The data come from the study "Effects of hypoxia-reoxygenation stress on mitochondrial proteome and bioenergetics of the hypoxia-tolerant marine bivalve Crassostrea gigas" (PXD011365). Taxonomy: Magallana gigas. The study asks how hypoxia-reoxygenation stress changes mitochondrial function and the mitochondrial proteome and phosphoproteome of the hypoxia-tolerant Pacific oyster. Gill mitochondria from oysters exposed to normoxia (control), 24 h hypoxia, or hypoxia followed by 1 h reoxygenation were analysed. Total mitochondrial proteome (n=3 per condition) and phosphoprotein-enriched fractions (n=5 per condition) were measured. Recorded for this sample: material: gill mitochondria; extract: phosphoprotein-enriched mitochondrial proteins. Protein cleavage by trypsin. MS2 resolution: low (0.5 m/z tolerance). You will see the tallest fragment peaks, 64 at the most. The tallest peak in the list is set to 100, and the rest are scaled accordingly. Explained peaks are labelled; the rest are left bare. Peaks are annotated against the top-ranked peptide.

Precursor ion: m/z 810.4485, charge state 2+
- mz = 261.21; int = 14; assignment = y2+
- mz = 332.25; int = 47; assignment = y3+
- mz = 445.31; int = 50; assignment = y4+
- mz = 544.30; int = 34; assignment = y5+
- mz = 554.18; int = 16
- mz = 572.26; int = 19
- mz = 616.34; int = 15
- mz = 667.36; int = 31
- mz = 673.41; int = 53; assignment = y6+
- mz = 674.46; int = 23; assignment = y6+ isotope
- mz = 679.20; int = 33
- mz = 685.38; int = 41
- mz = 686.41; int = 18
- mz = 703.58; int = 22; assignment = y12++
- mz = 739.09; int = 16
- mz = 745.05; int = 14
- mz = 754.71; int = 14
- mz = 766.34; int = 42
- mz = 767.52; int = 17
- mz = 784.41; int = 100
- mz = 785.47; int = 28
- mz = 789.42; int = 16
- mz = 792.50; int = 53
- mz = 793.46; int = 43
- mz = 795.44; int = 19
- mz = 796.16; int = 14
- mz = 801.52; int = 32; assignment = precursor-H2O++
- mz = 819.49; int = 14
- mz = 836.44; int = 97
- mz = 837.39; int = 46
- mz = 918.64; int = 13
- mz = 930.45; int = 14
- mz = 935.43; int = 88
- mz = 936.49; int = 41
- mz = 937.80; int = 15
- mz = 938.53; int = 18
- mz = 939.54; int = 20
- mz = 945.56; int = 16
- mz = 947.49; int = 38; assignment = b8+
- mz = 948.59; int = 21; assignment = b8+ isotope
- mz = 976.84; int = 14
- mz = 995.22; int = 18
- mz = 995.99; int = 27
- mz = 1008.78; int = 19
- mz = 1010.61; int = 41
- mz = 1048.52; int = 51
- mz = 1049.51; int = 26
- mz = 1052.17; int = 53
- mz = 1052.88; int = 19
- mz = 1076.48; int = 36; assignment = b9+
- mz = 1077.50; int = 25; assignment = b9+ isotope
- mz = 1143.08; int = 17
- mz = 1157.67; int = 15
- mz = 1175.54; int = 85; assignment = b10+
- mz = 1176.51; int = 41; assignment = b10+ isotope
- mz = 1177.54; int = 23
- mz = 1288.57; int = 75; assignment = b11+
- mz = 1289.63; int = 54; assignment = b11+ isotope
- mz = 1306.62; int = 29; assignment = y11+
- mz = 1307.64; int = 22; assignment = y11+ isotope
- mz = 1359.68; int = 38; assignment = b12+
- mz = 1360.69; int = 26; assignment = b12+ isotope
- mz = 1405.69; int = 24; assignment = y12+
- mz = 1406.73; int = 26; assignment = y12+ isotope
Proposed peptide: TLVLEYVEEVLANK (prob. 0.99)
PTMs: none | Precursor mass error: +0.4 ppm | Share of listed intensity explained: 39% | Bonds covered: 7 of 13 | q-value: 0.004